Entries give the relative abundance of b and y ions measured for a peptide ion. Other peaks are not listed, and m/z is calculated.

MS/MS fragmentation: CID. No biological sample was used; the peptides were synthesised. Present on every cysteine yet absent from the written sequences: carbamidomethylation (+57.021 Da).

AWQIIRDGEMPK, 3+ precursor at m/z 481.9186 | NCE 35
147.113	1	y_1
188.107	1	y_3^2+
244.166	1	y_2
252.628	1	y_4^2+
258.124	17	b_2
281.139	1	y_5^2+
375.206	1	y_3
384.729	5	b_6^2+
386.182	4	b_3
416.703	4	y_7^2+
442.243	1	b_7^2+
473.245	9	y_8^2+
499.266	2	b_4
504.249	1	y_4
529.787	25	y_9^2+
535.275	1	b_9^2+
561.270	1	y_5
593.816	100	y_10^2+
600.795	1	b_10^2+
612.350	2	b_5
649.322	1	b_11^2+
676.297	3	y_6
686.856	5	y_11^2+
768.452	1	b_6
832.398	1	y_7
883.478	1	b_7
940.500	1	b_8
945.482	1	y_8
1058.566	1	y_9
1069.542	1	b_9
1200.583	1	b_10

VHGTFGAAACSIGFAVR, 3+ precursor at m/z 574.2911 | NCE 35
173.116	1	y_3^2+
175.119	6	y_1
198.106	1	b_4^2+
237.135	1	b_2
246.650	1	y_4^2+
274.187	14	y_2
275.161	2	y_5^2+
294.156	1	b_3
300.150	1	b_6^2+
331.703	3	y_6^2+
335.669	1	b_7^2+
345.224	15	y_3
371.188	7	b_8^2+
375.219	3	y_7^2+
395.204	1	b_4
406.706	17	b_9^2+
455.234	9	y_8^2+
486.721	12	b_10^2+
490.753	9	y_9^2+
492.293	29	y_4
526.271	6	y_10^2+
530.237	19	b_11^2+
542.272	5	b_5
549.314	100	y_5
586.779	20	b_12^2+
590.301	1	y_12^2+
599.294	1	b_6
615.290	33	b_13^2+
662.398	13	y_6
670.331	4	b_7
688.824	22	b_14^2+
714.359	2	y_14^2+
724.343	34	b_15^2+
741.368	11	b_8
749.430	19	y_7
773.877	50	b_16^2+
811.399	1	y_16^2+
812.405	9	b_9
909.461	12	y_8
972.436	2	b_10
980.498	2	y_9
1051.535	1	y_10
1059.468	3	b_11
1122.572	1	y_11
1172.552	1	b_12
1229.573	1	b_13

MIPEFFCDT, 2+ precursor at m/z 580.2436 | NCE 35
235.092	5	y_2
245.132	13	b_2
342.185	19	b_3
395.123	75	y_3
471.227	17	b_4
542.192	66	y_4
618.296	45	b_5
689.260	17	y_5
765.364	100	b_6
818.303	5	y_6
915.355	19	y_7
925.395	10	b_7
1028.439	3	y_8
1040.422	6	b_8

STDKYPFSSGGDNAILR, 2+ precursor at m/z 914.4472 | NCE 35
288.203	4	y_2
304.114	2	b_3
401.287	1	y_3
408.222	3	y_8^2+
432.209	8	b_4
472.324	5	y_4
495.254	3	y_10^2+
507.232	3	b_9^2+
535.743	1	b_10^2+
564.254	1	b_11^2+
568.788	6	y_11^2+
586.367	18	y_5
595.272	19	b_5
617.315	7	y_12^2+
621.767	2	b_12^2+
692.325	5	b_6
698.846	8	y_13^2+
701.394	4	y_6
714.307	6	b_14^2+
758.416	6	y_7
770.849	5	b_15^2+
815.437	9	y_8
820.407	12	y_15^2+
827.391	6	b_16^2+
839.393	12	b_7
870.931	29	y_16^2+
902.469	27	y_9
926.425	2	b_8
989.501	9	y_10
1013.457	6	b_9
1070.479	2	b_10
1136.569	8	y_11
1233.622	100	y_12
1242.527	16	b_12
1356.570	1	b_13
1396.686	17	y_13
1427.607	2	b_14
1524.781	1	y_14
1540.691	10	b_15
1653.776	5	b_16

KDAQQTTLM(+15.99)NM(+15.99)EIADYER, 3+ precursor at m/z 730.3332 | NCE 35
222.116	1	b_4^2+
244.129	1	b_2
286.145	1	b_5^2+
291.630	1	y_4^2+
304.162	5	y_2
315.166	3	b_3
327.148	1	y_5^2+
383.690	1	y_6^2+
387.193	4	b_7^2+
443.225	7	b_4
448.211	1	y_7^2+
467.225	17	y_3
517.253	5	b_9^2+
521.729	6	y_8^2+
571.283	12	b_5
574.274	6	b_10^2+
578.751	20	y_9^2+
582.252	30	y_4
647.792	35	b_11^2+
652.268	27	y_10^2+
653.289	100	y_5
672.331	18	b_6
712.313	72	b_12^2+
766.373	37	y_6
768.855	19	b_13^2+
773.379	13	b_7
804.374	15	b_14^2+
809.858	12	y_13^2+
861.887	13	b_15^2+
873.887	11	y_14^2+
886.463	24	b_8
895.416	35	y_7
937.917	6	y_15^2+
943.419	5	b_16^2+
1007.940	12	b_17^2+
1030.949	2	y_17^2+
1033.498	16	b_9
1042.451	9	y_8
1147.541	3	b_10
1156.494	12	y_9
1294.577	1	b_11
1303.529	4	y_10
1416.613	1	y_11
1423.619	1	b_12

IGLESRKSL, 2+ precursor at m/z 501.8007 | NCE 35
171.113	4	b_2
219.134	4	y_2
252.169	1	y_4^2+
284.197	3	b_3
295.685	1	y_5^2+
328.690	1	b_6^2+
347.229	2	y_3
360.206	5	y_6^2+
392.737	5	b_7^2+
413.239	4	b_4
416.748	29	y_7^2+
436.253	33	b_8^2+
445.259	100	y_8^2+
503.330	1	y_4
590.362	22	y_5
656.373	4	b_6
719.405	23	y_6
784.468	12	b_7
832.489	6	y_7
871.500	2	b_8
889.510	11	y_8

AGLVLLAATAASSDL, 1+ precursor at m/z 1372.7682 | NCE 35
454.302	2	b_5
492.230	1	y_5
563.267	2	y_6
567.386	5	b_6
638.424	15	b_7
664.315	4	y_7
709.461	27	b_8
735.352	5	y_8
806.389	5	y_9
810.508	22	b_9
881.545	40	b_10
919.473	4	y_10
952.583	100	b_11
1032.557	3	y_11
1039.615	58	b_12
1126.647	11	b_13
1131.626	1	y_12
1241.674	80	b_14
1244.710	2	y_13
1301.731	1	y_14

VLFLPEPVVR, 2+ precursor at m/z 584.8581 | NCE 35
175.119	1	y_1
213.160	6	b_2
274.187	1	y_2
300.179	1	y_5^2+
348.706	7	y_6^2+
360.228	29	b_3
405.248	2	y_7^2+
470.309	3	y_4
473.312	41	b_4
478.782	9	y_8^2+
535.324	1	y_9^2+
570.365	1	b_5
599.351	1	y_5
696.404	100	y_6
699.408	2	b_6
809.488	17	y_7
895.529	1	b_8
956.556	21	y_8
994.597	1	b_9
1069.641	1	y_9

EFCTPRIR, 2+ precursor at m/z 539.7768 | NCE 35
175.119	9	y_1
271.182	4	y_4^2+
277.118	3	b_2
288.203	5	y_2
321.706	3	y_5^2+
396.179	1	b_6^2+
401.721	12	y_6^2+
437.149	4	b_3
444.304	1	y_3
452.721	1	b_7^2+
475.255	100	y_7^2+
538.197	1	b_4
541.357	1	y_4
635.249	1	b_5
642.405	6	y_5
791.350	5	b_6
802.435	6	y_6
904.435	12	b_7
949.504	1	y_7

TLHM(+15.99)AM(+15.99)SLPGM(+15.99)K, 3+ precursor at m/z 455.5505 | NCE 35
147.113	4	y_1
176.088	1	y_3^2+
215.139	2	b_2
224.615	7	y_4^2+
250.120	1	b_4^2+
281.157	1	y_5^2+
294.148	1	y_2
324.673	3	y_6^2+
351.170	5	y_3
352.198	3	b_3
359.157	7	b_6^2+
398.191	15	y_7^2+
402.673	12	b_7^2+
448.222	100	y_4
459.215	1	b_8^2+
499.233	2	b_4
507.227	2	y_9^2+
507.741	2	b_9^2+
536.252	2	b_10^2+
561.307	6	y_5
570.270	7	b_5
575.756	14	y_10^2+
609.769	2	b_11^2+
632.298	6	y_11^2+
648.339	10	y_6
717.306	3	b_6
795.374	1	y_7
804.338	6	b_7
917.422	3	b_8

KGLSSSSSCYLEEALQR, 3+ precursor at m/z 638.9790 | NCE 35
208.634	1	y_3^2+
237.140	1	b_5^2+
244.153	1	y_4^2+
280.656	1	b_6^2+
299.208	1	b_3
303.178	24	y_2
308.674	1	y_5^2+
373.196	2	y_6^2+
386.240	1	b_4
416.262	37	y_3
429.738	12	y_7^2+
447.703	1	b_9^2+
487.299	26	y_4
511.269	8	y_8^2+
529.235	17	b_10^2+
560.304	1	b_6
585.777	56	b_11^2+
591.285	3	y_9^2+
616.341	38	y_5
647.336	2	b_7
650.298	13	b_12^2+
678.317	1	y_11^2+
714.819	47	b_13^2+
721.833	1	y_12^2+
734.368	4	b_8
745.384	54	y_6
750.338	71	b_14^2+
765.349	1	y_13^2+
806.880	27	b_15^2+
808.865	1	y_14^2+
858.468	100	y_7
870.909	53	b_16^2+
893.917	4	y_16^2+
894.399	7	b_9
1021.531	5	y_8
1057.462	13	b_10
1170.546	8	b_11
1181.562	1	y_9
1268.594	1	y_10
1299.589	2	b_12
1428.631	1	b_13
1499.668	1	b_14
1612.752	1	b_15

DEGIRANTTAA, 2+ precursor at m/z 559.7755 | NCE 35
161.092	3	y_2
245.077	7	b_2
262.140	5	y_3
286.145	1	b_5^2+
302.098	7	b_3
363.187	6	y_4
378.685	1	b_7^2+
409.230	1	y_8^2+
415.182	11	b_4
429.209	2	b_8^2+
437.741	5	y_9^2+
477.230	4	y_5
479.733	26	b_9^2+
515.252	100	b_10^2+
548.267	4	y_6
571.283	8	b_5
642.321	8	b_6
704.369	26	y_7
756.363	14	b_7
817.453	2	y_8
857.411	18	b_8
874.474	14	y_9
958.459	44	b_9
1003.517	1	y_10
1029.496	1	b_10